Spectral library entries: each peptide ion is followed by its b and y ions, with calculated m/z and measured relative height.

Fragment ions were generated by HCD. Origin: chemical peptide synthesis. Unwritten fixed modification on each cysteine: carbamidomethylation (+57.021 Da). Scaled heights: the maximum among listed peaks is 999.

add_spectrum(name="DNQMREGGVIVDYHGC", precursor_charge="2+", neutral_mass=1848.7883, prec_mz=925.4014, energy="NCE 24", data=[(373.13, 500, "y3"), (536.19, 749, "y4"), (651.22, 250, "y5"), (807.87, 999, "b14^2+"), (836.38, 749, "b15^2+"), (867.89, 749, "y15^2+"), (1199.58, 250, "b11"), (1314.61, 749, "b12"), (1477.67, 500, "b13")])

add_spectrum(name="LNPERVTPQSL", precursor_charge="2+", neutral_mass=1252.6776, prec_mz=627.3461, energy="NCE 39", data=[(132.10, 240, "y1"), (219.13, 410, "y2"), (228.13, 350, "b2"), (347.19, 40, "y3"), (444.25, 230, "y4"), (465.26, 60, "y8^2+"), (545.29, 30, "y5"), (610.33, 130, "b5"), (709.40, 40, "b6"), (800.46, 60, "y7"), (810.45, 180, "b7"), (907.50, 10, "b8"), (929.51, 40, "y8"), (1026.56, 999, "y9"), (1035.56, 100, "b9"), (1122.59, 10, "b10"), (1140.60, 40, "y10")])

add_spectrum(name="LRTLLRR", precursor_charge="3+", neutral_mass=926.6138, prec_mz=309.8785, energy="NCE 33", data=[(166.11, 20, "y2^2+"), (175.12, 999, "y1"), (222.66, 30, "y3^2+"), (270.19, 230, "b2"), (279.20, 90, "y4^2+"), (329.72, 290, "y5^2+"), (331.22, 30, "y2"), (371.24, 270, "b3"), (444.30, 40, "y3"), (484.32, 230, "b4"), (557.39, 30, "y4"), (597.41, 70, "b5"), (658.44, 20, "y5")])

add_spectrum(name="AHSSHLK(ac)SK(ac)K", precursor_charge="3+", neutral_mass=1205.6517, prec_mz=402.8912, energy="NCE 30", data=[(147.11, 263, "y1"), (209.10, 589, "b2"), (260.62, 63, "b5^2+"), (317.22, 189, "y2"), (344.22, 147, "y5^2+"), (404.25, 526, "y3"), (412.75, 473, "y6^2+"), (456.27, 158, "y7^2+"), (499.79, 999, "y8^2+"), (520.23, 147, "b5"), (568.31, 137, "y9^2+"), (574.36, 694, "y4"), (687.44, 431, "y5"), (824.50, 53, "y6")])

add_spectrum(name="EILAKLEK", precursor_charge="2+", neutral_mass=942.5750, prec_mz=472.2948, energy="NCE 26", data=[(147.11, 60, "y1"), (243.13, 200, "b2"), (294.69, 40, "y5^2+"), (351.23, 200, "y6^2+"), (356.22, 30, "b3"), (407.77, 10, "y7^2+"), (588.37, 999, "y5"), (701.46, 889, "y6"), (814.54, 10, "y7")])

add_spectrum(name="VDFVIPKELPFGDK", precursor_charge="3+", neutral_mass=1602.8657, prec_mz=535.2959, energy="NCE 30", data=[(147.11, 70, "y1"), (215.10, 390, "b2"), (262.14, 30, "y2"), (282.14, 90, "y5^2+"), (319.16, 90, "y3"), (362.17, 659, "b3"), (461.24, 50, "b4"), (466.23, 60, "y4"), (467.26, 80, "y8^2+"), (515.78, 929, "y9^2+"), (563.28, 400, "y5"), (572.32, 430, "y10^2+"), (574.32, 20, "b5"), (621.86, 140, "y11^2+"), (676.37, 120, "y6"), (695.39, 619, "y12^2+"), (752.91, 909, "y13^2+"), (805.41, 150, "y7"), (928.51, 40, "b8"), (933.50, 90, "y8"), (1030.56, 999, "y9"), (1143.64, 110, "y10"), (1242.71, 20, "y11")])

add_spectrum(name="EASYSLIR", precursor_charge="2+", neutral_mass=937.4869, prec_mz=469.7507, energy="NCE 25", data=[(175.12, 170, "y1"), (201.09, 110, "b2"), (288.12, 20, "b3"), (288.20, 220, "y2"), (326.19, 80, "y5^2+"), (369.71, 50, "y6^2+"), (401.29, 280, "y3"), (488.32, 999, "y4"), (651.38, 200, "y5"), (738.41, 340, "y6"), (764.38, 40, "b7"), (809.45, 30, "y7")])

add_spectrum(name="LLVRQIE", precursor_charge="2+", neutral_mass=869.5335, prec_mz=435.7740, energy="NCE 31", data=[(148.06, 120, "y1"), (227.18, 130, "b2"), (261.14, 20, "y2"), (482.34, 50, "b4"), (545.30, 170, "y4"), (610.40, 200, "b5"), (644.37, 999, "y5"), (723.49, 50, "b6"), (757.46, 420, "y6")])